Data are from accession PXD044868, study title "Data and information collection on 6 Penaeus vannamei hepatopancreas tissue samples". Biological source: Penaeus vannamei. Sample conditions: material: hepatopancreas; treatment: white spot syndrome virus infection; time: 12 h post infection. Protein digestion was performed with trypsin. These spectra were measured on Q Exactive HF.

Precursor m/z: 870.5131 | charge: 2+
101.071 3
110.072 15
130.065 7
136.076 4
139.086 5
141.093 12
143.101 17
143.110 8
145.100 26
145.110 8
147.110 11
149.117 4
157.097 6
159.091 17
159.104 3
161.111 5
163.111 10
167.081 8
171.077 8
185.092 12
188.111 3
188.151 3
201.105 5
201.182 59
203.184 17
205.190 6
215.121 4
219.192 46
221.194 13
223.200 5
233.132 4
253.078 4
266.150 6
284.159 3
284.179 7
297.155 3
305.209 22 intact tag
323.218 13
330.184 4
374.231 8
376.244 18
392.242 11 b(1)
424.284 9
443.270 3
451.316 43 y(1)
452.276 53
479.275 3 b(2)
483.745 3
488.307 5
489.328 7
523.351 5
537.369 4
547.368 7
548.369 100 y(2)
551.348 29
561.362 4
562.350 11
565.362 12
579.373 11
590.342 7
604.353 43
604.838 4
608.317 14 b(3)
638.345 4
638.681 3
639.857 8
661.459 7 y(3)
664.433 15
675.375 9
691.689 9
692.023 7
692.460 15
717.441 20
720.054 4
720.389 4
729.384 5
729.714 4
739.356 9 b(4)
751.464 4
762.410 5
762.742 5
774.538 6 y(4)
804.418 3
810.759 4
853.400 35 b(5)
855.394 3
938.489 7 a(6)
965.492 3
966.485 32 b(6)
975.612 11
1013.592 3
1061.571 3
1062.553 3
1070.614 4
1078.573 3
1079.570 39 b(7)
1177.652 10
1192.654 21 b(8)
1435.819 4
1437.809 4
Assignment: [iTRAQ8plex]-SSEMNILIPK[iTRAQ8plex], probability 99%
Precursor mass error: +0.2 ppm
Matched intensity: 30%
Neutral mass: 1739.012 Da